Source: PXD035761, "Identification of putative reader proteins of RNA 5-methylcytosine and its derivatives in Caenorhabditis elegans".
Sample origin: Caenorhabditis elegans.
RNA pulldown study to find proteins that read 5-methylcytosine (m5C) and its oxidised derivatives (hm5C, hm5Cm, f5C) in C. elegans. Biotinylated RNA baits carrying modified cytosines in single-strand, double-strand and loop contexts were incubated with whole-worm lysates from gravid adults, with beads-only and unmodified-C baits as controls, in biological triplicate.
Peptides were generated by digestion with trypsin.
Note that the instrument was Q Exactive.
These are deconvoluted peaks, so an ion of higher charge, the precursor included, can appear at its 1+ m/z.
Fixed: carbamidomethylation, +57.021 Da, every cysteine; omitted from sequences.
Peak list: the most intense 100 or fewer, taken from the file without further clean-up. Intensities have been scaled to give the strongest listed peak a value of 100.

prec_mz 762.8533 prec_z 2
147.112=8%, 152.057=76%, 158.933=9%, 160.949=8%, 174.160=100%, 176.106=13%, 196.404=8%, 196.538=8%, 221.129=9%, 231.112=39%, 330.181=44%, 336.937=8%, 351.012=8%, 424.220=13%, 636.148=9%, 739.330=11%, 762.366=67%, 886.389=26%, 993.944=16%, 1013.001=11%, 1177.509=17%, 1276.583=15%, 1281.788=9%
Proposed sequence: FTVYQFEGENYK
Confidence: confident
Alternative assignments: -
Error: -0.8 ppm | Share of listed intensity explained: 34% | Cleavages seen: 6 of 11 | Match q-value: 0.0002
Ion assignments:
147.11 → y1+
221.13 → a2+
231.11 → b2-H2O+
330.18 → b3-H2O+
424.22 → y3+
739.33 → y6+
886.39 → y7+
1177.51 → y9+
1276.58 → y10+